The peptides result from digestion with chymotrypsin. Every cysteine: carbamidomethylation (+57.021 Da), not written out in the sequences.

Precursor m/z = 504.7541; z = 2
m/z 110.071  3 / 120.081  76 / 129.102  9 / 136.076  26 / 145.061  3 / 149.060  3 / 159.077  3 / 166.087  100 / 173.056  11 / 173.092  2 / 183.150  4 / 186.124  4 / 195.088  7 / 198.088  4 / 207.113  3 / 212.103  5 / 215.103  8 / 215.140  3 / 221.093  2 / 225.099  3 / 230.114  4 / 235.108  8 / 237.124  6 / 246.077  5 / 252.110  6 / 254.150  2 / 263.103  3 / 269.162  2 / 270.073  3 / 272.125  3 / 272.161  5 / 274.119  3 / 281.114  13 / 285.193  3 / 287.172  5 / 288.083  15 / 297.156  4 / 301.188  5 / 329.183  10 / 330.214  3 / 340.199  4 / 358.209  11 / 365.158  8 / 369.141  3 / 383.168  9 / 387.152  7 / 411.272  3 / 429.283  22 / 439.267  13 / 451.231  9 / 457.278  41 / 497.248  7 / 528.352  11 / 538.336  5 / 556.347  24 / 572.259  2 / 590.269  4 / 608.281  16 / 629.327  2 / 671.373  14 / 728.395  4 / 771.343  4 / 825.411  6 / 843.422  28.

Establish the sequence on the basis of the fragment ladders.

For the precursor at m/z 504.7541 in charge state 2+, the neutral mass is 1007.494 Da.

b series, N-terminal end first, starting from the mass of a proton (1.007):
b2 186.124: +185.117 = maybe G + K; order not shown
b3 287.172: +101.048 = T
b4 358.209: +71.037 = A
b5 457.278: +99.069 = V
b6 556.347: +99.069 = V
b7 671.373: +115.026 = D
b8 728.395: +57.022 = G
b9 843.422: +115.027 = D
From the last b ion to the whole peptide (MH+, less water): 147.07 = F

The steps fix (185.117 Da)TAVVDGDF, where a mass stands for residues that they leave open.

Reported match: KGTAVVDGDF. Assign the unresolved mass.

185.117: KG, 185.116 by calculation
Its calculated mass is 1007.492 Da, and the precursor gives 1007.494.

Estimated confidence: very high, 99%
Explained peaks: y1 at 166.09, y2 at 281.11, b2 at 186.12, b3 at 287.17, b4 at 358.21, b5 at 457.28, b6 at 556.35, b7 at 671.37, b8 at 728.40, b9 at 843.42, y2-H2O at 263.10, b3-H2O at 269.16, b4-H2O at 340.20, b5-H2O at 439.27, b6-H2O at 538.34, b9-H2O at 825.41, a4 at 330.21, a5 at 429.28, a6 at 528.35, int DG-CO at 145.06, int GT at 159.08, int DG at 173.06, int TA at 173.09, int GTA-H2O at 212.10, int VD at 215.10, int GTA at 230.11, int TAV-H2O at 254.15, int VDG at 272.13, int TAV at 272.16, int DGD at 288.08, int GTAV at 329.18, int VDGD at 387.15, imm F at 120.08